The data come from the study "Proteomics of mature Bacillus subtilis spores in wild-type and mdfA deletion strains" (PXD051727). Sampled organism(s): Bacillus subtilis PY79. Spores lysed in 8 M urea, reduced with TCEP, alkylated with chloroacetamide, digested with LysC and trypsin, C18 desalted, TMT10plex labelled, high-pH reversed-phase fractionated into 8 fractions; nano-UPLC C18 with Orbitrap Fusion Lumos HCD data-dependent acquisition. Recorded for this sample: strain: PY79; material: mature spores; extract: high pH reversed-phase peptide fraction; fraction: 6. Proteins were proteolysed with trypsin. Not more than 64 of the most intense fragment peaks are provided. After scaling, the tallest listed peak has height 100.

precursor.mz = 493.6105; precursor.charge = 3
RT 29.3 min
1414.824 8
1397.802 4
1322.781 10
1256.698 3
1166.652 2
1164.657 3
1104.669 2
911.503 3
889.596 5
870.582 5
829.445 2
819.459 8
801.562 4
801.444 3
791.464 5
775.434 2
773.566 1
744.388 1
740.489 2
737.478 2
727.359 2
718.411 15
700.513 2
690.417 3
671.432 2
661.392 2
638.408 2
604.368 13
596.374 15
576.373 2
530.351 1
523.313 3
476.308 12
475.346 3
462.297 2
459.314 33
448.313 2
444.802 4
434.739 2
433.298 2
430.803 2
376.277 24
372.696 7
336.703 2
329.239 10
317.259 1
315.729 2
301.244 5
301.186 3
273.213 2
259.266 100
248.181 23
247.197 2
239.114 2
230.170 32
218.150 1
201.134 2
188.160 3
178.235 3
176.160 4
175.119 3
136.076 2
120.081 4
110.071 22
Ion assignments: 110.071 imm H, 120.081 imm F, 230.170 tag ion, 301.244 a(1), 329.239 b(1), 372.696 y(4)-NH3++, 376.277 y(1), 448.313 a(2), 459.314 y(2)-CH4SO, 476.308 b(2), 523.313 y(2), 576.373 a(3), 596.374 y(3)-CH4SO, 604.368 b(3), 690.417 a(4), 718.411 b(4), 744.388 y(4)-NH3, 791.464 a(5), 801.444 b(5)-H2O, 819.459 b(5)
Proposed peptide: [TMT6plex]-VFQNTHM[Oxidation]K[TMT6plex]
Certainty: high
Chemical formula: C60[13C]8H109N15[15N]2O17S
Calculated mass: 1477.8117 Da
Precursor mass error: -1.4 ppm
Explained intensity: 48%
Bond coverage: 7 of 7
Protein match: ComE operon protein 4 (comER, P39696)
Organism: Bacillus subtilis
Observed mass: 1477.810 Da
Order not fixed by the main ion series: none